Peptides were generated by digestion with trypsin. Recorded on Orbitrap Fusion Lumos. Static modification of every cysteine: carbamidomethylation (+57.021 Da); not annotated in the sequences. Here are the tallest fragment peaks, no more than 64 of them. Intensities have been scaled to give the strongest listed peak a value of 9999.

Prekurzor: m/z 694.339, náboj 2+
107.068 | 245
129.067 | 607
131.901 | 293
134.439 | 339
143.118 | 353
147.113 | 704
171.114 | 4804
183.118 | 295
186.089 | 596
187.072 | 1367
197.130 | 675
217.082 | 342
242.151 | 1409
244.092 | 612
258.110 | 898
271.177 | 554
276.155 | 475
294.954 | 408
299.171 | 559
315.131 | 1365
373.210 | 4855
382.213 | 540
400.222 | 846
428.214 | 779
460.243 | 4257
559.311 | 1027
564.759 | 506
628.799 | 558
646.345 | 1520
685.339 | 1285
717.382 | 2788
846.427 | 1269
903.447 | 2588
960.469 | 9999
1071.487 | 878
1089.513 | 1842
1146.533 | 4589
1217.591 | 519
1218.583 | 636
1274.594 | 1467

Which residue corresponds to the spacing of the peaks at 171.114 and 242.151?
The gap amounts to 71.037; the matching residue is alanine (A) at residue mass 71.037.

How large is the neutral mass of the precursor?
Evaluating 2 × (m/z − 1.00728) gives 1386.663 Da.

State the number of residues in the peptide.
Number of residues: 15.

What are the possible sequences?
LGAGEGGEASVSPEK
ID confidence: firm

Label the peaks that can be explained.
147.113: y1
276.155: y2
373.210: y3
460.243: y4
559.311: y5
646.345: y6
717.382: y7
846.427: y8
903.447: y9
960.469: y10
1089.513: y11
1146.533: y12
1274.594: y14
171.114: b2
242.151: b3
299.171: b4
428.214: b5
564.759: y12-H2O(2+)
628.799: y14-H2O(2+)
143.118: a2
271.177: a4
400.222: a5
685.339: prec-H2O(2+)
129.067: int(GA)
186.089: int(GAG)
187.072: int(GE)
244.092: int(GEG)
258.110: int(AGE)
315.131: int(GAGE)

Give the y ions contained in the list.
y1, y2, y3, y4, y5, y6, y7, y8, y9, y10, y11, y12 and y14.

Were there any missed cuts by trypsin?
Missed cleavages: none.

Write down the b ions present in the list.
b2, b3, b4 and b5.